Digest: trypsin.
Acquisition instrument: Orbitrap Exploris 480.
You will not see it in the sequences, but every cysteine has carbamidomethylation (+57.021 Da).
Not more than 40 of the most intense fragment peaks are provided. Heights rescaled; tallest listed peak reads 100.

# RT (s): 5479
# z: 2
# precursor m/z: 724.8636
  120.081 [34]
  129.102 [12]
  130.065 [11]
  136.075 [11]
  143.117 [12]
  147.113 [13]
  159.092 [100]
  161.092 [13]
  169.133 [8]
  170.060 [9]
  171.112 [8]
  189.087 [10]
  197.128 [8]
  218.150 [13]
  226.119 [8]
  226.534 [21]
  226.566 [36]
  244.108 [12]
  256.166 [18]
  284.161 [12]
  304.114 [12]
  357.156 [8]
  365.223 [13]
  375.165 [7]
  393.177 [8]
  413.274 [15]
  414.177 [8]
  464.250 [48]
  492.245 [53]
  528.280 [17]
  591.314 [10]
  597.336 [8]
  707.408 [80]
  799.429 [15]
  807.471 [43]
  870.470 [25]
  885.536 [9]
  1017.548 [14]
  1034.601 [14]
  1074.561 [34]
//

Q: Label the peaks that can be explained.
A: 147.113 is y(1) +K; 218.150 is y(2) +A; 528.280 is y(4) +YF; 799.429 is y(7) +SAI; 870.470 is y(8) +A; 1017.548 is y(9) +F; 1074.561 is y(10) +G; 189.087 is b(2) +TS; 375.165 is b(3) +W; 129.102 is y(1)-H2O; 357.156 is b(3)-H2O; 414.177 is b(4)-H2O; 161.092 is a(2); 244.108 is int. WG; 120.081 is imm. F; 136.075 is imm. Y; 159.092 is imm. W

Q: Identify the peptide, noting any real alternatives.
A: TSWGFASAIYFAK
Conf.: secure, 99%